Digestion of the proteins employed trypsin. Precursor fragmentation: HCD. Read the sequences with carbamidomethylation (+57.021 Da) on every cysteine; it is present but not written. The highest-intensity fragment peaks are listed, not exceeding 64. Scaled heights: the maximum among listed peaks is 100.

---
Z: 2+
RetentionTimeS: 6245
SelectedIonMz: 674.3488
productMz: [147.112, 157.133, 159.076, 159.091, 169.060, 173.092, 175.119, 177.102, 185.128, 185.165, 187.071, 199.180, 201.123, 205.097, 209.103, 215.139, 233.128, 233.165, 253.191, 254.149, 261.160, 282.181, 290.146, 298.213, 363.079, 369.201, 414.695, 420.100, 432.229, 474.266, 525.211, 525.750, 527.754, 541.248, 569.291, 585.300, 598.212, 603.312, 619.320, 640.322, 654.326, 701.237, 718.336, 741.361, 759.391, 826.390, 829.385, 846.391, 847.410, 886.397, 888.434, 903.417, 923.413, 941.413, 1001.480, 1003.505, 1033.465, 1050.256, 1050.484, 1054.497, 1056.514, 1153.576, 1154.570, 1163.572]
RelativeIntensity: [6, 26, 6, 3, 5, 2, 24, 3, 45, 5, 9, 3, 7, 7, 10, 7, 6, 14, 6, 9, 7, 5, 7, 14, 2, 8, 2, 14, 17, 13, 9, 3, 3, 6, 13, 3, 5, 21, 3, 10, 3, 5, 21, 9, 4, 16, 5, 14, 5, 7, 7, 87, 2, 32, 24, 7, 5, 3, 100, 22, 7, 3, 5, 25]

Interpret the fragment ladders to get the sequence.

Precursor neutral mass is 1346.683 Da (m/z 674.3488, charge state 2+).

The y-ion series, read from the C-terminus, with a start of 19.018 (water plus a proton):
y1 175.119: +156.101 = R
y2 290.146: +115.027 = D
y4 474.266: +184.120 = tentatively A + L/I, order unknown
y5 603.312: +129.046 = E
y6 718.336: +115.024 = D
y7 846.391: +128.055 = Q
y8 903.417: +57.026 = G
y9 1050.484: +147.067 = F
y10 1163.572: +113.088 = L/I
From the final y ion to the full peptide (MH+): 184.12 = tentatively A + L/I, order unknown

The b ladder begins at 1.007 (a proton) and is read from the N-terminus:
b2 185.128: +184.121 = tentatively A + L/I, order unknown
b3 298.213: +113.085 = L/I

Partial sequence: [184.121]LFGQDE[184.120]DR. L = Leu or Ile.

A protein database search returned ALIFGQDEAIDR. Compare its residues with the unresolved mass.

- AL: calculated 184.121, observed 184.121
- AI: calculated 184.121, observed 184.120
The whole peptide comes to 1346.683 Da, against 1346.683 measured.

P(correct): 99%
What each peak is: 157.133 is a2; 175.119 is y1; 177.102 is int FG-CO; 185.128 is b2; 205.097 is int FG; 233.165 is int IF-CO; 261.160 is int IF; 290.146 is y2; 298.213 is b3; 414.695 is y7-H2O²⁺; 474.266 is y4; 525.750 is y9²⁺; 585.300 is y5-H2O; 603.312 is y5; 718.336 is y6; 846.391 is y7; 886.397 is y8-NH3; 903.417 is y8; 1033.465 is y9-NH3; 1050.484 is y9; 1163.572 is y10